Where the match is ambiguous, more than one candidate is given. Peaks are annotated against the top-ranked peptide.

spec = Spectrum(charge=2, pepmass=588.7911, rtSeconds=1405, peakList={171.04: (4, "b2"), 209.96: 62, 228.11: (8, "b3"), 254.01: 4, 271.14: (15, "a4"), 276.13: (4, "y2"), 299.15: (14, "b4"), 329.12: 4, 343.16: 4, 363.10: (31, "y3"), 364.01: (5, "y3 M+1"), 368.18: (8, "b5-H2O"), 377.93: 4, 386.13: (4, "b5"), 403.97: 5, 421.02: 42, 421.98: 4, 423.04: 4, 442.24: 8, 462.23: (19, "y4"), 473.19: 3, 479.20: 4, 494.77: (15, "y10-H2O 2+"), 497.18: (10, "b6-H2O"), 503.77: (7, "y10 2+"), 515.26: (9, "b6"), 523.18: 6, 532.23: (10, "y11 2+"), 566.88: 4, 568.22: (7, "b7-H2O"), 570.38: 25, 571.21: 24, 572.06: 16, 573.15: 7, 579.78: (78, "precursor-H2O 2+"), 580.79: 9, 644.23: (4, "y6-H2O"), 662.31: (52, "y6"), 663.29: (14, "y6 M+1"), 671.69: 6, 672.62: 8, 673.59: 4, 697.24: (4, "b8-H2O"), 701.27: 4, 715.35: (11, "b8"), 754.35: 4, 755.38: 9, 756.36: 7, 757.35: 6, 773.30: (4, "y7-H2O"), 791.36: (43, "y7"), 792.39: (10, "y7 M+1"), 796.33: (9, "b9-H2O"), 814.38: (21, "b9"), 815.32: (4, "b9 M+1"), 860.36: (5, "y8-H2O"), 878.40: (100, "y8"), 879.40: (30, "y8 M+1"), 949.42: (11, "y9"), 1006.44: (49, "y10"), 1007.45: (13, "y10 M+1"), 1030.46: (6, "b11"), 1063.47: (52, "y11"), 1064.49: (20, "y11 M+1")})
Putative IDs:
1. IGGASEAEVSEK [confident]
Formula: C48H81N13O21; Precursor neutral mass: 1175.568 Da

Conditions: enzyme=trypsin. Tandem mass spectra were obtained by CID. The fragment scans are low resolution (about ±0.5 m/z).